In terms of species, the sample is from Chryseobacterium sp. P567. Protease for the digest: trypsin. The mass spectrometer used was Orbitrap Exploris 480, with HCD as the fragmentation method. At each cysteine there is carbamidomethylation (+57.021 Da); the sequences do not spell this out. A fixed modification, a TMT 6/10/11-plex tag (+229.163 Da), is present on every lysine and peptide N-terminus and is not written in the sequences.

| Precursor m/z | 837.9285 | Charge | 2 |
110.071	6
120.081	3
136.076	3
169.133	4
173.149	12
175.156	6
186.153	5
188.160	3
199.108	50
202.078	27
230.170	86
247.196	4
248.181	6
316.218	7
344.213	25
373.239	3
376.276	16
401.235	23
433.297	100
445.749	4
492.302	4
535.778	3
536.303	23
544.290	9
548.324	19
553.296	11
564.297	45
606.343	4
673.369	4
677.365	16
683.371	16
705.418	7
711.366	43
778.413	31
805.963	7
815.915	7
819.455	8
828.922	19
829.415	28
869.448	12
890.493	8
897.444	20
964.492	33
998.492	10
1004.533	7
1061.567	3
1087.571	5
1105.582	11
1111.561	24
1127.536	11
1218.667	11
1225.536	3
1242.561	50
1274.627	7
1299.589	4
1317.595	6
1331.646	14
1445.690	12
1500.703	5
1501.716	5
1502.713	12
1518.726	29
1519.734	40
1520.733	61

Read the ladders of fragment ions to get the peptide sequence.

Neutral mass 1673.842 Da (precursor m/z 837.9285, 2+).

y ladder as read from the C-terminus, with water plus a proton (19.018) as the base:
y1 376.276: +357.258 = K(+229.16)
y2 433.297: +57.021 = G
y3 548.324: +115.027 = D
y4 677.365: +129.041 = E
y5 778.413: +101.048 = T
y6 964.492: +186.079 = W
y7 1111.561: +147.069 = F
y8 1274.627: +163.066 = Y
y9 1331.646: +57.019 = G
Last y ion to MH+: 343.20 = N with the terminal +229.16

In the b series, reading runs from the N-terminus and begins at a proton (1.007):
b1 344.213: +343.206 = N with the terminal +229.16
b2 401.235: +57.022 = G
b3 564.297: +163.062 = Y
b4 711.366: +147.069 = F
b5 897.444: +186.078 = W
b6 998.492: +101.048 = T
b7 1127.536: +129.044 = E
b8 1242.561: +115.025 = D
b9 1299.589: +57.028 = G
MH+ minus water minus the last b ion: 357.25 = K(+229.16)

With a calculated mass of 1673.846 Da, NGYFWTEDGK is the matched peptide.

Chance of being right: 99%
Assignments:
immonium F: 120.081
immonium Y: 136.076
cleaved tag: 230.170
a1: 316.218
b1: 344.213
a2: 373.239
y1: 376.276
b2: 401.235
y2: 433.297
a3: 536.303
y3: 548.324
b3: 564.297
y4: 677.365
a4: 683.371
b4: 711.366
y5: 778.413
precursor-H2O++: 828.922
precursor-NH3++: 829.415
a5: 869.448
b5: 897.444
y6: 964.492
b6: 998.492
y7: 1111.561
b7: 1127.536
b8-NH3: 1225.536
b8: 1242.561
y8: 1274.627
b9: 1299.589
y9: 1331.646